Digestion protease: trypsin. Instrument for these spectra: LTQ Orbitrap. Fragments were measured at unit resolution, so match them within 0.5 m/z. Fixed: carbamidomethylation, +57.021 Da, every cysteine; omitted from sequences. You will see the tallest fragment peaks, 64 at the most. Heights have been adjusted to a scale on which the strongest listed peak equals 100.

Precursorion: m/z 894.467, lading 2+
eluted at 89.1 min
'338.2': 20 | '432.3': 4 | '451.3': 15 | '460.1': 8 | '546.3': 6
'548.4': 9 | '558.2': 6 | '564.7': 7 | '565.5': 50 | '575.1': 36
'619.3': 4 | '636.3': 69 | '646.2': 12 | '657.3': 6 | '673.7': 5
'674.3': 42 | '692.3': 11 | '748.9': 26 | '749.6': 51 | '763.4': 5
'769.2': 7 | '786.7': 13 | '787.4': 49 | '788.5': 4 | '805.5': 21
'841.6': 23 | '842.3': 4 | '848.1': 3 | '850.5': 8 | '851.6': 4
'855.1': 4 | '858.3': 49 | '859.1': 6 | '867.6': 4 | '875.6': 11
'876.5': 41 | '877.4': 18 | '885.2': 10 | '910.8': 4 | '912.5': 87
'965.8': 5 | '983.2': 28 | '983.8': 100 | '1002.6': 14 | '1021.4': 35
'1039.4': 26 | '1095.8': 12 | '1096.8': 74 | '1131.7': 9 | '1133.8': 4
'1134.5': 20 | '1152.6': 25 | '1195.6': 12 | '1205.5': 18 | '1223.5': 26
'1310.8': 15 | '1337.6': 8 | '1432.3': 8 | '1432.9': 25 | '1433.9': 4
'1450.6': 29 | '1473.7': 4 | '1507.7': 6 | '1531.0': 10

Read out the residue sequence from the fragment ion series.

Precursor m/z 894.467 at 2+ works out to 1786.919 Da neutral mass.

y-ion series, C-terminus onward, starting at 19.018 (water plus a proton):
y ion 338.2: +319.2 = a gap (could be R + Y, in either order)
y ion 451.3: +113.1 = L/I
y ion 565.5: +114.2 = N
y ion 636.3: +70.8 = A
y ion 749.6: +113.3 = L/I
y ion 912.5: +162.9 = Y
y ion 983.8: +71.3 = A
y ion 1096.8: +113.0 = L/I
y ion 1195.6: +98.8 = V
y ion 1310.8: +115.2 = D
y ion 1473.7: +162.9 = Y
y ion 1531.0: +57.3 = G
Difference between MH+ and the last y ion: 256.9 = a gap (could be A + W, or C(+57.02) + P, or E + K/Q, or R + T, in either order)

Here is the b series, read from the N-terminus and starting from a proton (1.007):
b ion 692.3: +691.3 = unidentified residues
b ion 805.5: +113.2 = L/I
b ion 876.5: +71.0 = A
b ion 1039.4: +162.9 = Y
b ion 1152.6: +113.2 = L/I
b ion 1223.5: +70.9 = A
b ion 1337.6: +114.1 = N
b ion 1450.6: +113.0 = L/I
b ion 1507.7: +57.1 = G
Gap from the last b ion to MH+ - H2O: 262.2 = a gap (could be D + F, or D + M(+15.99), or M + M, or V + Y, in either order)

Reading, N- to C-terminus: [256.9 Da]GYDVLAYLANLG[262.2 Da] (unresolved stretches are given as masses). I and L are not distinguished.

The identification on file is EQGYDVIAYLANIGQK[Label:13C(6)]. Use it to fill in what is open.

256.9: EQ, 257.101 by calculation
262.2: QK[Label:13C(6)], 262.174 by calculation
The peptide's calculated mass is 1786.920 Da.

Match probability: 99%
Marked peaks:
338.2 → y_3
451.3 → y_4
460.1 → b_4-H2O
548.4 → y_5-NH3
565.5 → y_5
575.1 → b_5-H2O
619.3 → y_6-NH3
636.3 → y_6
674.3 → b_6-H2O
692.3 → b_6
749.6 → y_7
787.4 → b_7-H2O
805.5 → b_7
858.3 → b_8-H2O
859.1 → b_8-H2O isotope
876.5 → b_8
877.4 → b_8 isotope
912.5 → y_8
983.8 → y_9
1021.4 → b_9-H2O
1039.4 → b_9
1096.8 → y_10
1134.5 → b_10-H2O
1152.6 → b_10
1195.6 → y_11
1205.5 → b_11-H2O
1223.5 → b_11
1310.8 → y_12
1337.6 → b_12
1450.6 → b_13
1473.7 → y_13
1507.7 → b_14
1531.0 → y_14